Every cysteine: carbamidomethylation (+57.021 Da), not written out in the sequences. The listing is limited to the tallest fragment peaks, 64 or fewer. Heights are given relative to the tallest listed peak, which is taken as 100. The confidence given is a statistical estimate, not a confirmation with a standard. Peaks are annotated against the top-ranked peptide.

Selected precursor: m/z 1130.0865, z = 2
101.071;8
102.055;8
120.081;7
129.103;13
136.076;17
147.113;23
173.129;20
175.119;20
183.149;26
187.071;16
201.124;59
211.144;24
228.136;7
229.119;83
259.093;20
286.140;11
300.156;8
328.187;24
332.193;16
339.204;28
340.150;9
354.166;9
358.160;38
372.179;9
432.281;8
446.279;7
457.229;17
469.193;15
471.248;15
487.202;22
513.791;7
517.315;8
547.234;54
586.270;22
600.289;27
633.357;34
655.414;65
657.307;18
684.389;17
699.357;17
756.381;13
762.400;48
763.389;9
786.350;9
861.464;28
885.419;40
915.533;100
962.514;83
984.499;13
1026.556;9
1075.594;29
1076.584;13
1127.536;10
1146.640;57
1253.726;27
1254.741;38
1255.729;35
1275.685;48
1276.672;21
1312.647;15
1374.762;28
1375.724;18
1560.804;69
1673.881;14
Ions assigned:
| m/z | ion |
|---|---|
| 147.113 | y1 +K |
| 432.281 | y4 +TAI |
| 633.357 | y6 +SN |
| 762.400 | y7 +E |
| 861.464 | y8 +V |
| 962.514 | y9 +T |
| 1075.594 | y10 +L |
| 1146.640 | y11 +A |
| 1275.685 | y12 +E |
| 1374.762 | y13 +V |
| 1560.804 | y15 +GE |
| 1673.881 | y16 +L |
| 229.119 | b2 +VE |
| 328.187 | b3 +V |
| 457.229 | b4 +E |
| 586.270 | b5 +E |
| 699.357 | b6 +L |
| 756.381 | b7 +G |
| 885.419 | b8 +E |
| 984.499 | b9 +V |
| 129.103 | y1-H2O |
| 201.124 | a2 |
| 187.071 | internal GE |
| 259.093 | internal EE |
| 286.140 | internal GEV |
| 300.156 | internal ELG |
| 340.150 | internal EVE-H2O |
| 354.166 | internal EEL-H2O |
| 358.160 | internal EVE |
| 372.179 | internal EEL |
| 471.248 | internal VEEL |
| 487.202 | internal EVEE |
| 102.055 | E immonium |
Shortlist:
1) VEVEELGEVEALTVESNTAIK (confidence 99%)
Monoisotopic mass: 2258.1529 Da | Precursor mass error: +2.4 ppm | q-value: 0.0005 | From protein: Major vault protein (Tb927.5.4460, Q57Z03) | Residues: 156-176 | Residues whose order the peaks leave open: V1-E2, S16-N17, T18-I20

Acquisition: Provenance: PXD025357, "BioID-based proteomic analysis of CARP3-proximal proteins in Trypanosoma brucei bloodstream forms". Species: Trypanosoma brucei. Recorded for this sample: material: cells; time: bloodstream form. Proteins were subjected to digestion with trypsin. The data come from Q Exactive. Fragment peaks have been charge-reduced to 1+ wherever their charge could be determined.